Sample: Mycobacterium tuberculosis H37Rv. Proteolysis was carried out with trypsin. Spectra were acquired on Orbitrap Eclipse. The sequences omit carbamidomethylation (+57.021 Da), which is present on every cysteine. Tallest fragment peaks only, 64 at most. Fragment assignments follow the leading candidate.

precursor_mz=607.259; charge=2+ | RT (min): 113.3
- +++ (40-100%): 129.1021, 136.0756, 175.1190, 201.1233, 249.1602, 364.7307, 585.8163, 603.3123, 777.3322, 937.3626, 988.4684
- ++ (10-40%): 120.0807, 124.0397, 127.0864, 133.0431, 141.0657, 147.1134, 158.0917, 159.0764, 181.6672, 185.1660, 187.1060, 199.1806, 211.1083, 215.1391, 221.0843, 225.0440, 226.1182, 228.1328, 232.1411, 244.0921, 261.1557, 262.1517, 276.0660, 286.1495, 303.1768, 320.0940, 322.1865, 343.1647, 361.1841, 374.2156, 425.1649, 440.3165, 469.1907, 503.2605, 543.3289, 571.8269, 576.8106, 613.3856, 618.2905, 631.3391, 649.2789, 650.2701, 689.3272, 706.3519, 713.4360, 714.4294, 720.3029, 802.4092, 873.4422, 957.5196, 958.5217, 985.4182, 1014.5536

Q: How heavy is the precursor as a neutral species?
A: 1212.503 Da, where the mass equals 2 times (m/z − 1.00728).

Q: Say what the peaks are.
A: [(175.1190, "y1 +R"), (303.1768, "y3 +GA"), (374.2156, "y4 +A"), (649.2789, "y6 +CD"), (720.3029, "y7 +A"), (777.3322, "y8 +G"), (937.3626, "y9 +C"), (469.1907, "y9^2"), (158.0917, "y1-NH3"), (286.1495, "y3-NH3"), (249.1602, "a2"), (244.0921, "int. DAG"), (133.0431, "imm C(cam)"), (136.0756, "imm Y")]

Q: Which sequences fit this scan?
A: LYCGACDAGAR
P(correct): 0.99